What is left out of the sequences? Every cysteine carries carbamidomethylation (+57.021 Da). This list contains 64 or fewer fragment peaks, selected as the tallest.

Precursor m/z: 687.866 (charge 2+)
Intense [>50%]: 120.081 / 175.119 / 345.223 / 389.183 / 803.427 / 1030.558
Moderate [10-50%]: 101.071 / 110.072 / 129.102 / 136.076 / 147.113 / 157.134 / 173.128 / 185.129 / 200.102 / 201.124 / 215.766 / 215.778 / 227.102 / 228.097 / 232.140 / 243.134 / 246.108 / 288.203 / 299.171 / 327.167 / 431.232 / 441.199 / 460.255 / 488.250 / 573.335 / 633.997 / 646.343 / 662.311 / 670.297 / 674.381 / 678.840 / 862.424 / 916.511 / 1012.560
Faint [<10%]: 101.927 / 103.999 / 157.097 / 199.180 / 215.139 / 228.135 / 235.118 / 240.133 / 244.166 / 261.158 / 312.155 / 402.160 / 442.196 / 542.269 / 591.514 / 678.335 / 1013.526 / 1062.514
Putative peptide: SGTVNIETIDGIR (prob. 99%)
Mods: none
Molecular formula: C57H99N17O22
Explained intensity: 39%
Cleavages seen: 10 of 12
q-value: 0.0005
Protein: Mucin-4 (MUC4, A0A2B4STC4)
Location: 1152-1164
Organism: Stylophora pistillata
Residues whose order the peaks leave open: S1-T3
Fragment matches: y1 = 175.119 | b3-H2O = 228.097 | b3 = 246.108 | y2 = 288.203 | b4-H2O = 327.167 | y3 = 345.223 | b5-NH3 = 442.196 | y4 = 460.255 | y5 = 573.335 | y6 = 674.381 | y7 = 803.427 | y8 = 916.511 | y9-NH3 = 1013.526 | y9 = 1030.558

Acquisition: Proteins were subjected to digestion with trypsin. The instrument was Q Exactive HF.